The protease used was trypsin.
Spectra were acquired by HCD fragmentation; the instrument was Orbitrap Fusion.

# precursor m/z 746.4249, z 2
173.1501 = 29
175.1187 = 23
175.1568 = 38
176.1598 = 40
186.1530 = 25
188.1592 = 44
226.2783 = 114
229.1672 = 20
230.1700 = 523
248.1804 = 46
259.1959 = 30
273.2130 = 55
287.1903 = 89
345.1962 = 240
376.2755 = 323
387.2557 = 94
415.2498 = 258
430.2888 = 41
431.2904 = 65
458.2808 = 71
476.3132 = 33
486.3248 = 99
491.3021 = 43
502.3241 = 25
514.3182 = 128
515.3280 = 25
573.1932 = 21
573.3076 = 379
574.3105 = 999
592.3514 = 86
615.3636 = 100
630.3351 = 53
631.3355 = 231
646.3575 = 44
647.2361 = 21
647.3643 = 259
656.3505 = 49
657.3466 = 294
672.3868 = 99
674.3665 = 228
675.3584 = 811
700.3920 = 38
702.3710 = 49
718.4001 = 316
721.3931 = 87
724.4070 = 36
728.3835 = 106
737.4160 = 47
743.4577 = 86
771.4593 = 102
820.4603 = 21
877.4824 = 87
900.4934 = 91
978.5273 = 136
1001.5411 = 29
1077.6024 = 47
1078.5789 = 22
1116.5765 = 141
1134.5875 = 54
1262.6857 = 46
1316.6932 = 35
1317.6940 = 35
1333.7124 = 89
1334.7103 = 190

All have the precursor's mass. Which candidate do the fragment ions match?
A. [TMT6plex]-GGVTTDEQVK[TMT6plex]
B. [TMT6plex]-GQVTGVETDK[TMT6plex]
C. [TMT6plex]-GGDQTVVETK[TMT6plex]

[TMT6plex]-GQVTGVETDK[TMT6plex], option B.

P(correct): 99%
Fragment annotation: 230.1700 = intact tag; 259.1959 = a(1); 287.1903 = b(1); 376.2755 = y(1); 387.2557 = a(2); 415.2498 = b(2); 486.3248 = a(3); 491.3021 = y(2); 514.3182 = b(3); 592.3514 = y(3); 615.3636 = b(4); 672.3868 = b(5); 721.3931 = y(4); 737.4160 = p-H2O²⁺; 743.4577 = a(6); 771.4593 = b(6); 820.4603 = y(5); 877.4824 = y(6); 900.4934 = b(7); 978.5273 = y(7); 1001.5411 = b(8); 1077.6024 = y(8); 1116.5765 = b(9)